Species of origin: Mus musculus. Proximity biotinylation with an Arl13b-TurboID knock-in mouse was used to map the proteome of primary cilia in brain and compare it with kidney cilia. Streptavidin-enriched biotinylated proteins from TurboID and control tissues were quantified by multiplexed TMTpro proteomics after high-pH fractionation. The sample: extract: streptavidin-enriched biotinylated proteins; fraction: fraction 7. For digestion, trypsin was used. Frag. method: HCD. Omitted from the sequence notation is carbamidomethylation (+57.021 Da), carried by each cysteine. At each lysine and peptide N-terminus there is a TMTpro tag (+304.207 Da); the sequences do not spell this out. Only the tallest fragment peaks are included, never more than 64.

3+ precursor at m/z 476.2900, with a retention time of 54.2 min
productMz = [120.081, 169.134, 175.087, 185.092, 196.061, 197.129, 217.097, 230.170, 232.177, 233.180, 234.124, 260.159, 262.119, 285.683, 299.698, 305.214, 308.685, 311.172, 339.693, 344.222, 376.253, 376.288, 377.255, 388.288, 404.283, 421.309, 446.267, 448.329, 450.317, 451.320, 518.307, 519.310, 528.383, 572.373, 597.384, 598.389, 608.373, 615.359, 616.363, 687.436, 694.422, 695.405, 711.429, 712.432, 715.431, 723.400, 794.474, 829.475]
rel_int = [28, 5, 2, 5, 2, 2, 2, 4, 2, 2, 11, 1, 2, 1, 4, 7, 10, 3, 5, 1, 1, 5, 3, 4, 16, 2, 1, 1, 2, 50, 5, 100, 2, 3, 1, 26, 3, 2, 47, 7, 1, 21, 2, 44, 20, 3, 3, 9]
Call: VDPVNFK
Reliability: confident
Elemental formula: C54[13C]14H109N11[15N]4O17
Error: +0.3 ppm
Explained intensity: 85%
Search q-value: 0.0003
Measured neutral mass: 1425.848 Da
Order taken from the database: none
Peak annotations:
Imm-F: 120.081
internal PV-CO: 169.134
internal PV: 197.129
internal NF-CO: 234.124
internal NF: 262.119
y(2) 2+: 299.698
cleaved tag: 305.214
internal PVN: 311.172
a(1): 376.288
b(1): 404.283
y(5)-NH3 2+: 446.267
y(1): 451.320
b(2): 519.310
y(2): 598.389
b(3): 616.363
a(4): 687.436
y(3)-H2O: 694.422
y(3)-NH3: 695.405
y(3): 712.432
b(4): 715.431
y(4)-NH3: 794.474
b(5): 829.475